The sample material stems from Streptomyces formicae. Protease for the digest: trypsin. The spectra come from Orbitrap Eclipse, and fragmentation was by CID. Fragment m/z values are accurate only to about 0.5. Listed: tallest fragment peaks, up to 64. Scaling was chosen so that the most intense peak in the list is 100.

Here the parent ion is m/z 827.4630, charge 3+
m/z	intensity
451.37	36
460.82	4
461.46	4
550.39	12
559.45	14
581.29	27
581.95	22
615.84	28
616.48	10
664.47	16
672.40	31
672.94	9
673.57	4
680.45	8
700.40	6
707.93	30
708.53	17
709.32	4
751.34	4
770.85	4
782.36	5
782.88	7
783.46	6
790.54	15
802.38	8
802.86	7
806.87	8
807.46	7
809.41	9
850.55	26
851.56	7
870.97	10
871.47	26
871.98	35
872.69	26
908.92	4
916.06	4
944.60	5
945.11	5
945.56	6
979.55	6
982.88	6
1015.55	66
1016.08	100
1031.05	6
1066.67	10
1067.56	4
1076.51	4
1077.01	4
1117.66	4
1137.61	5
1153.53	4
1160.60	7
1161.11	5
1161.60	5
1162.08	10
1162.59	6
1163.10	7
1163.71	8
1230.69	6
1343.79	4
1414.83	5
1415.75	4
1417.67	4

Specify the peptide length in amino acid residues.
16 residues long.

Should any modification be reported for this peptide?
Yes, modified as follows: a TMTpro tag on the N-terminus and a TMTpro tag on K16.

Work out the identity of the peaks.
451.37: y1 +K(tmtpro), 550.39: y2 +V, 664.47: y3 +N, 850.55: y4 +W, 979.55: y5 +E, 1066.67: y6 +S, 1137.61: y7 +A, 790.54: b4, 1117.66: b7 +AQQ, 559.45: b7 2+, 1230.69: b8 +I, 615.84: b8 2+, 1343.79: b9 +L, 672.40: b9 2+, 1414.83: b10 +A, 707.93: b10 2+, 1015.55: b15 2+, 851.56: y4 iso1, 1067.56: y6 iso1, 1415.75: b10 iso1

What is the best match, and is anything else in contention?
(tmtpro)-WAVEAQQILASEWNVK(tmtpro)
P(correct): 0.99